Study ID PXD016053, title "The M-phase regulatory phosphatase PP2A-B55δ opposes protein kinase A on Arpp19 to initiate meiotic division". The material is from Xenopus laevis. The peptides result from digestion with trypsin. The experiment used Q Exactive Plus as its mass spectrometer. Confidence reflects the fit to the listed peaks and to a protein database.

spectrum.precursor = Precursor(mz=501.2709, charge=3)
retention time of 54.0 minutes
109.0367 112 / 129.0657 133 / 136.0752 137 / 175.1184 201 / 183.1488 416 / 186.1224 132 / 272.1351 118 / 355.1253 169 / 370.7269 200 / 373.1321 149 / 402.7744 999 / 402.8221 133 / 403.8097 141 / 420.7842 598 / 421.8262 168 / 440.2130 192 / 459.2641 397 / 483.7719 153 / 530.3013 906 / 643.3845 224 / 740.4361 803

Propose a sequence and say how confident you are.
EQDIYLPIANVAR
Confidence in the match: very strong

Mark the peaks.
y1 = 175.1184; y4 = 459.2641; y5 = 530.3013; y6 = 643.3845; y7 = 740.4361; b3 = 373.1321; b3-H2O = 355.1253; Y immonium = 136.0752

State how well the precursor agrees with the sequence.
Error in ppm: -1.8 (calculated m/z 501.2718).

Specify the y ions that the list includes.
y1, y4, y5, y6 and y7.

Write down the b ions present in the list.
b3.

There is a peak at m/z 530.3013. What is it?
For m/z 530.3013, the assignment is y5: the last 5 residues (ANVAR), charge 1+.